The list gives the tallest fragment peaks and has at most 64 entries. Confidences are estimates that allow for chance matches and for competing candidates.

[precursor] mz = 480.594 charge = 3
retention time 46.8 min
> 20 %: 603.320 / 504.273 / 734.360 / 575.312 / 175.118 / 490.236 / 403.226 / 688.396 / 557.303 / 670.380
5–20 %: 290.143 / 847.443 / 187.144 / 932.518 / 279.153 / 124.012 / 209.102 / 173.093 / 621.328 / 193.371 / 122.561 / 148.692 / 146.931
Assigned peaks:
175.118  y1
290.143  y2
403.226  y3
504.273  y4
575.312  y5
688.396  y6
932.518  y8
621.328  b6
557.303  y5-H2O
279.153  y5-H2O^2+
670.380  y6-H2O
490.236  b5-H2O
603.320  b6-H2O
734.360  b7-H2O
847.443  b8-H2O
173.093  int(AT)
209.102  int(AH)
Ranked matches:
1. EGLAHLMLATLDR | secure, 99%
Elemental formula: C62H106N18O19S; Share of listed intensity explained: 92%; Bonds covered: 8 of 12; Measured neutral mass: 1438.760 Da; Residues whose order the peaks leave open: E1-H5

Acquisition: Digestion of the proteins employed trypsin. Acquisition: HCD on Orbitrap Exploris 480.